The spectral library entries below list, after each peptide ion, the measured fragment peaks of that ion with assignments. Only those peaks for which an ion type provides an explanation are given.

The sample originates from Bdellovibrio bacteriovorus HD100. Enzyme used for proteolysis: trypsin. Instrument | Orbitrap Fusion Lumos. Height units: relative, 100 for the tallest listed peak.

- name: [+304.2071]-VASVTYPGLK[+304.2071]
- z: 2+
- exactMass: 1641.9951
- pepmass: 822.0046
1) 718.478 = 100% [y4]
2) 451.320 = 55% [y1]
3) 907.520 = 39% [b6-18]
4) 305.215 = 38% [intact tag]
5) 925.535 = 34% [b6]
6) 661.419 = 31% [b4]
7) 475.317 = 29% [b2]
8) 404.285 = 25% [b1]
9) 982.591 = 24% [y6]
10) 762.470 = 20% [b5]
P(correct): 0.99